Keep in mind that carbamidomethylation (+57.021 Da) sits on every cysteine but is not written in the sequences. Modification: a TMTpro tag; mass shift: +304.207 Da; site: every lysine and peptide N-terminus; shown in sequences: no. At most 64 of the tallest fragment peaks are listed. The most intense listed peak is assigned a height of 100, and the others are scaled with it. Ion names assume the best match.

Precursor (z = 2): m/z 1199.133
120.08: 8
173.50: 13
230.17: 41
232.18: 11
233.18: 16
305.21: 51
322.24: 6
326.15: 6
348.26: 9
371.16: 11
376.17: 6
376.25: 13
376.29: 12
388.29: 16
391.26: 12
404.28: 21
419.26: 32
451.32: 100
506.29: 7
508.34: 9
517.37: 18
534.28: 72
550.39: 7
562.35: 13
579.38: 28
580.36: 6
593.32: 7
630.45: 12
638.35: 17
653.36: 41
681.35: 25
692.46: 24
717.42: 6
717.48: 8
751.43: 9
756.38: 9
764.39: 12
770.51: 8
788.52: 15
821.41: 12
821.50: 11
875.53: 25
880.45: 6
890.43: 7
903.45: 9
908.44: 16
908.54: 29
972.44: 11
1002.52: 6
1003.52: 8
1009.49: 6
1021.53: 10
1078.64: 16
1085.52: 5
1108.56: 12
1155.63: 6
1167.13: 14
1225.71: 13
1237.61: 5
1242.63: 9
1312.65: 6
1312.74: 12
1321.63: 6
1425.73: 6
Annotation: [(120.08, "immonium F"), (305.21, "tag ion"), (391.26, "a1"), (419.26, "b1"), (451.32, "y1"), (506.29, "a2"), (534.28, "b2"), (562.35, "y2-NH3"), (579.38, "y2"), (653.36, "a3"), (681.35, "b3"), (692.46, "y3"), (764.39, "b4-CH4SO"), (821.41, "b5-CH4SO"), (821.50, "y4"), (908.44, "b6-CH4SO"), (908.54, "y5"), (972.44, "b6"), (1021.53, "b7-CH4SO"), (1078.64, "y7"), (1085.52, "b7"), (1108.56, "b8-CH4SO"), (1167.13, "prec-CH4SO++"), (1225.71, "y8"), (1312.65, "b10-CH4SO"), (1312.74, "y9"), (1425.73, "b11-CH4SO")]
Peptide call: NDFM(ox)GSLSFGISELQK
Probability: 99%
PTMs: oxidation on M4 | Formula: C94[13C]14H171N21[15N]4O33S | Calculated mass: 2396.2543 Da | Explained intensity: 60% | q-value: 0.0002 | Observed mass: 2396.251 Da

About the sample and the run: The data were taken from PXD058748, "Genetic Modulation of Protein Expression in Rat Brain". In terms of species, the sample is from Rattus norvegicus. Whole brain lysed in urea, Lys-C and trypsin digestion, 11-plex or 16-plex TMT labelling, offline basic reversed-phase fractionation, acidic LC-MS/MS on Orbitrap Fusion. enzyme=trypsin. For these measurements the instrument was Orbitrap Fusion and fragmentation was done by HCD.